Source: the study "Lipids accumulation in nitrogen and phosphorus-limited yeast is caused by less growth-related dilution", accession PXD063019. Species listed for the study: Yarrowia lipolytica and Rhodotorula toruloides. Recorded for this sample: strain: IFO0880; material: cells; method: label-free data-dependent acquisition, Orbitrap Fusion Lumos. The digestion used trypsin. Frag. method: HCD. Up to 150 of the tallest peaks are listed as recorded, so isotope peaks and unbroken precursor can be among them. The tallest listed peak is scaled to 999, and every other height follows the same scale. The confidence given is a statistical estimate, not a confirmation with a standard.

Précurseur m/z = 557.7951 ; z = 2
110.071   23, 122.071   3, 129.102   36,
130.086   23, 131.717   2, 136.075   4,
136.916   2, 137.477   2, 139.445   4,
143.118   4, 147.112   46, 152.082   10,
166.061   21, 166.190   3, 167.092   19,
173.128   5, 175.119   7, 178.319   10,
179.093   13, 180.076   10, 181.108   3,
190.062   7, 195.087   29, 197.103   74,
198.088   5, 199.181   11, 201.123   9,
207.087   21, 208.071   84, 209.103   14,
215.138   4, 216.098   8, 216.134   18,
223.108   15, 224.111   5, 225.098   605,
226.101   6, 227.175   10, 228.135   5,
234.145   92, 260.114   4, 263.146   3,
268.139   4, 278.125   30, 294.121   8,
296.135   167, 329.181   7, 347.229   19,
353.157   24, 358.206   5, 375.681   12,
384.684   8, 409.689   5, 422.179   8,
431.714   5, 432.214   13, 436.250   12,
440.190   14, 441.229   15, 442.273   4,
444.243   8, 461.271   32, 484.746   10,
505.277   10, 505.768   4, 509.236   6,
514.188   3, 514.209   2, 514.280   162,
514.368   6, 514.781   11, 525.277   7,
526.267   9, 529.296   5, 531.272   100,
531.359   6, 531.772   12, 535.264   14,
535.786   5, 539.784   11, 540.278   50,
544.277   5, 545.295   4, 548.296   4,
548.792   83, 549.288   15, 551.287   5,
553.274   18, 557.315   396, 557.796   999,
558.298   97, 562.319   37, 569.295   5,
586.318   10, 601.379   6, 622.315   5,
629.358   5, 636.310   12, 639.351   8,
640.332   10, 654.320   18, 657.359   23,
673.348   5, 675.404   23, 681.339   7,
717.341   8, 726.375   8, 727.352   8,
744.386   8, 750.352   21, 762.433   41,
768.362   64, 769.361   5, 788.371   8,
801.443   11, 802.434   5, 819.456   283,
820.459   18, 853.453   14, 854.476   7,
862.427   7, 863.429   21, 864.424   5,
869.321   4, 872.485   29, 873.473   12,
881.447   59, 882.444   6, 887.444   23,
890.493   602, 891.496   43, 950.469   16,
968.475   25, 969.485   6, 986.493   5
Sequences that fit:
1. SHAGSLTNLSK (confidence 0.99)
PTMs: none
Elemental formula: C46H79N15O17
Theoretical neutral mass: 1113.5778 Da
Error: -2.0 ppm
Explained intensity: 78%
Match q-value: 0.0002
Precursor neutral mass: 1113.576 Da
Peptide ends: one end was not made by the enzyme
Fragment matches: 110.07 -> imm. H, 129.10 -> y1-H2O, 130.09 -> y1-NH3, 147.11 -> y1, 173.13 -> internal-SL-CO, 181.11 -> internal-HA-CO, 197.10 -> a2, 198.09 -> internal-TN-H2O, 201.12 -> internal-SL, 207.09 -> b2-H2O, 209.10 -> internal-HA, 215.14 -> internal-LT, 216.10 -> internal-TN, 216.13 -> y2-H2O, 225.10 -> b2, 226.10 -> b2 13C, 228.14 -> internal-NL, 234.15 -> y2, 268.14 -> a3, 278.13 -> b3-H2O, 296.14 -> b3, 329.18 -> internal-LTN, 347.23 -> y3, 353.16 -> b4, 375.68 -> b8-H2O++, 384.68 -> b8++, 422.18 -> b5-H2O, 440.19 -> b5, 441.23 -> b9++, 444.24 -> y4-NH3, 461.27 -> y4, 484.75 -> b10++, 505.28 -> y10-H2O++, 505.77 -> y10-NH3++, 514.28 -> y10++, 514.78 -> y10++ 13C, 525.28 -> a6, 535.26 -> b6-H2O, 545.30 -> y5-NH3, 548.79 -> parent-H2O++, 553.27 -> b6, 557.80 -> parent++, 558.30 -> parent++ 13C, 562.32 -> y5, 636.31 -> b7-H2O, 654.32 -> b7, 675.40 -> y6, 750.35 -> b8-H2O, 762.43 -> y7, 768.36 -> b8, 769.36 -> b8 13C, 801.44 -> y8-H2O, 802.43 -> y8-NH3, 819.46 -> y8, 820.46 -> y8 13C, 853.45 -> a9, 863.43 -> b9-H2O, 872.49 -> y9-H2O, 873.47 -> y9-NH3, 881.45 -> b9, 882.44 -> b9 13C, 890.49 -> y9, 891.50 -> y9 13C, 950.47 -> b10-H2O, 968.48 -> b10, 969.49 -> b10 13C